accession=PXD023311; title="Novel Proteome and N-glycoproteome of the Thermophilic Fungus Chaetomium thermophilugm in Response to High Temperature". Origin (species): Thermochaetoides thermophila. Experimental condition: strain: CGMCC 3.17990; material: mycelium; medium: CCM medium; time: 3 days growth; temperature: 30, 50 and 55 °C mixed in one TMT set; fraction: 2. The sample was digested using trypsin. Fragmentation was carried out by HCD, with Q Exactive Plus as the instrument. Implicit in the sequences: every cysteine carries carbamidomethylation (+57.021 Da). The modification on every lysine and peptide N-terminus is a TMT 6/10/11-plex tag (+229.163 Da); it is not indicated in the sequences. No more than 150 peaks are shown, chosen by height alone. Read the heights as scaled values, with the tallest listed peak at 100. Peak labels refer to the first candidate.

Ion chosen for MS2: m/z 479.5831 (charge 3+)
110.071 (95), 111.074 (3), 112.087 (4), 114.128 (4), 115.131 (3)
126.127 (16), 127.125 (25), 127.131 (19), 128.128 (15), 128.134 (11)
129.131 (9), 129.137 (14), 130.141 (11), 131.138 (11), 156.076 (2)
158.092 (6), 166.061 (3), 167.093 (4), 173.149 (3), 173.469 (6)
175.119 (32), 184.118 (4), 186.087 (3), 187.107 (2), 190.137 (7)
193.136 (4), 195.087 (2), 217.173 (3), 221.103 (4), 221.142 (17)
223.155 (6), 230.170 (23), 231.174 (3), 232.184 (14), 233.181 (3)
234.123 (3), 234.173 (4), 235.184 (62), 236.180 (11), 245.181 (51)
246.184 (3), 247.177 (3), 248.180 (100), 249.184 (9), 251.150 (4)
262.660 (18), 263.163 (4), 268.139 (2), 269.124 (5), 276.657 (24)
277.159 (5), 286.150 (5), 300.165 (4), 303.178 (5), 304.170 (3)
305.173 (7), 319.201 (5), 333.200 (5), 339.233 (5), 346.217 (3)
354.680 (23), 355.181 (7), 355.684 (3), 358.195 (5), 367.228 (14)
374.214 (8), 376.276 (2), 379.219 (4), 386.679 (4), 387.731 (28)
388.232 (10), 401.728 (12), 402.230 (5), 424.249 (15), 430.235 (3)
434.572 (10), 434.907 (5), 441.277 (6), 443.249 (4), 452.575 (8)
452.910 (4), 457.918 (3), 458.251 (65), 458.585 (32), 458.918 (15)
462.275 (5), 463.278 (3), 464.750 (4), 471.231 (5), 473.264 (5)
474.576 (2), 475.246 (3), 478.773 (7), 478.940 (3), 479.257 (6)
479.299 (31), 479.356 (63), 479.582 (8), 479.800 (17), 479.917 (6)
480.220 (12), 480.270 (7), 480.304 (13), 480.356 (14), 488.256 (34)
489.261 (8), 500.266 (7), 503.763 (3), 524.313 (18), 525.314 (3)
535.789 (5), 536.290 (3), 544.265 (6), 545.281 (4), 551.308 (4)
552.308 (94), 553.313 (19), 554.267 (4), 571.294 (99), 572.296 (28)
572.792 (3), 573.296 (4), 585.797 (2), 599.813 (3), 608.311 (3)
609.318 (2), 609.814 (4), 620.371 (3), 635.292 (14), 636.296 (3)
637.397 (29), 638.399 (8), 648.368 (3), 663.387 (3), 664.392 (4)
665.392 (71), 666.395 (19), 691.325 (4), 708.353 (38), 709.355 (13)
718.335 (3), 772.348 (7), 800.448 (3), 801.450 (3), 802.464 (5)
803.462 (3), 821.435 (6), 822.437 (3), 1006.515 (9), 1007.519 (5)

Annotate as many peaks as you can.
110.071: Imm-H
111.074: Imm-H isotope
112.087: Imm-R-17
126.127: reporter ion
127.125: reporter ion
127.131: reporter ion
128.128: reporter ion
128.134: reporter ion
129.131: reporter ion
129.137: reporter ion
130.141: reporter ion
131.138: reporter ion
158.092: y1-17
175.119: y1
184.118: b1^2+
230.170: tag ion
231.174: tag ion isotope
276.657: b3^2+
277.159: b3^2+ isotope
286.150: y2-17
303.178: y2
333.200: b4^2+
339.233: a1
354.680: y6-64^2+
355.181: y6-64^2+ isotope
355.684: y6-64^2+ 2nd isotope
367.228: b1
374.214: y3
386.679: y6^2+
401.728: b5^2+
402.230: b5^2+ isotope
424.249: b2
458.251: prec-64^3+
458.585: prec-64^3+ isotope
458.918: prec-64^3+ 2nd isotope
471.231: y4-17
475.246: b6^2+
479.582: prec^3+
479.917: prec^3+ isotope
488.256: y4
489.261: y4 isotope
524.313: a3
525.314: a3 isotope
552.308: b3
553.313: b3 isotope
571.294: y5-64
572.296: y5-64 isotope
573.296: y5-64 2nd isotope
635.292: y5
636.296: y5 isotope
637.397: a4
638.399: a4 isotope
648.368: b4-17
665.392: b4
666.395: b4 isotope
708.353: y6-64
709.355: y6-64 isotope
772.348: y6
821.435: y7-64
822.437: y7-64 isotope
1006.515: y9-64
1007.519: y9-64 isotope

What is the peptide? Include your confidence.
1. HGQLHM(+15.99)NAQR - 0.99